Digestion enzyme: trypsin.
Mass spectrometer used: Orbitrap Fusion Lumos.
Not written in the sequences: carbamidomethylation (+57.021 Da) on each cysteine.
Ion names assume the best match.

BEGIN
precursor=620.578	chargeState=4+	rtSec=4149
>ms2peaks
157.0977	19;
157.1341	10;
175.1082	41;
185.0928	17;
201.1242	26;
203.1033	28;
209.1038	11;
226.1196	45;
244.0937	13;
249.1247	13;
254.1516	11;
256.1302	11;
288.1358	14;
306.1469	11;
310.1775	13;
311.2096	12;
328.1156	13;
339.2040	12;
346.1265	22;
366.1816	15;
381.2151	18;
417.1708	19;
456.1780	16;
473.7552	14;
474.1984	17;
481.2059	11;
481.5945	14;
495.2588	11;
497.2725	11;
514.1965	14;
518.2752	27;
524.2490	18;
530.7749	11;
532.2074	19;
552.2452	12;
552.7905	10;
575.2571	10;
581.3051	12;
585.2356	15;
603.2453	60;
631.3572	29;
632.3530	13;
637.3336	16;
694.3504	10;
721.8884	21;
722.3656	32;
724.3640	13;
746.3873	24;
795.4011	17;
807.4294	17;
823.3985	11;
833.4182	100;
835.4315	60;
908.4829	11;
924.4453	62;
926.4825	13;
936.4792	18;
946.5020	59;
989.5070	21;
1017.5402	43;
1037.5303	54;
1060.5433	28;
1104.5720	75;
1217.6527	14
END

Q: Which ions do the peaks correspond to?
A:
- a2, 175.1082
- b2-H2O, 185.0928
- int(LS), 201.1242
- b2, 203.1033
- int(AH), 209.1038
- int(PGA), 226.1196
- b3-H2O, 256.1302
- y2, 310.1775
- int(LPGA), 339.2040
- int(HID), 366.1816
- y3, 381.2151
- y8++, 473.7552
- int(HIDD), 481.2059
- y14+++, 481.5945
- int(PGALSA), 497.2725
- y4, 518.2752
- y10++, 552.7905
- b6, 581.3051
- y5, 631.3572
- y14++, 721.8884
- y6, 746.3873
- y7, 833.4182
- b9, 924.4453
- y8, 946.5020
- y9, 1017.5402
- b10, 1037.5303
- y10, 1104.5720
- y11, 1217.6527

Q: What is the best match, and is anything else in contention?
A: {"TTAVAHIDDLPGALSALSDLHAYK": 0.99}

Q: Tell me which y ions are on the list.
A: y2, y3, y4, y5, y6, y7, y8, y9, y10, y11 and y14.